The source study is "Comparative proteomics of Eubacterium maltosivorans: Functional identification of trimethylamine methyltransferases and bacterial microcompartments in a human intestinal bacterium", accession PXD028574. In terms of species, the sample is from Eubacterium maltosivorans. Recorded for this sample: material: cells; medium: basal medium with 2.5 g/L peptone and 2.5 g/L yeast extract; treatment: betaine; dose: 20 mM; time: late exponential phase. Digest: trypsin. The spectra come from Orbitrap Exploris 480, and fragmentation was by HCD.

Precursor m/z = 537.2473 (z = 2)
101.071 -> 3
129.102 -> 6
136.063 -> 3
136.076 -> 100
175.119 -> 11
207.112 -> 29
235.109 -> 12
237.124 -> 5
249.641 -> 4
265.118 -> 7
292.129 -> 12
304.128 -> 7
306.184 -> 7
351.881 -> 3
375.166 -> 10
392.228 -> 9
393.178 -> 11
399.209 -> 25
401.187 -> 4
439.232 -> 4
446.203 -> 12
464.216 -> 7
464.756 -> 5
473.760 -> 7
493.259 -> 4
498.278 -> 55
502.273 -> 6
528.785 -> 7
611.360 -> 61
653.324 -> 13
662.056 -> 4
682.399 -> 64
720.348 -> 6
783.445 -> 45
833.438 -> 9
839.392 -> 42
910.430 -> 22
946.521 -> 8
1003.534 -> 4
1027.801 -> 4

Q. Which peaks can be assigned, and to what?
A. 175.119 y1 | 439.232 y3 | 653.324 y5 | 839.392 y7 | 910.430 y8 | 235.109 b2 | 292.129 b3 | 207.112 a2 | 136.076 immonium Y

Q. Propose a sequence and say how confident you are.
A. YAGEDVTYR
Est. probability: 99%
Looks chimeric with: AGYTAIVSHR [z=2] - 393.178 b4 | 399.209 y3 | 464.216 b5 | 498.278 y4 | 611.360 y5 | 682.399 y6 | 783.445 y7 | 1003.534 y9